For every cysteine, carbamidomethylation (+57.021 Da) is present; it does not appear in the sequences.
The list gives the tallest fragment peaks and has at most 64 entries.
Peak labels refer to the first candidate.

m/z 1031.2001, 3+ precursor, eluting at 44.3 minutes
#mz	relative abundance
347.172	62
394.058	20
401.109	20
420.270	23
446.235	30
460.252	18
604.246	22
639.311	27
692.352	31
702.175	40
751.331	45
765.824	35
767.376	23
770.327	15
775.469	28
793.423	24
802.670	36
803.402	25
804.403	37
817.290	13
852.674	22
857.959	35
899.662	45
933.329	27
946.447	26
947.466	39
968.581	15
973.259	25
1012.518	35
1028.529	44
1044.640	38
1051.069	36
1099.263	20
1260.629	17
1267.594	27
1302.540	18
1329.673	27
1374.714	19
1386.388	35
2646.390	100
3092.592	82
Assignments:
968.58	y(10)
1051.07	y(21)^2
2646.39	y(26)
347.17	b(3) +AQF
446.24	b(4) +V
803.40	b(7) +LDE
1260.63	b(12)
Best hit: AQFVLDEGMAVVADHPVTNEPAAIIGVAEK
How sure: about even, 60%
Could also be: other [about even, 40%]
Observed mass: 3090.578 Da

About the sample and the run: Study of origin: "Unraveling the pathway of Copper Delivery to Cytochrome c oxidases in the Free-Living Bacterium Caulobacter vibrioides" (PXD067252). Sample: Caulobacter vibrioides NA1000. Recorded for this sample: strain: NA1000; material: whole cells. The peptides come from proteins digested with trypsin. Instrument: timsTOF Pro.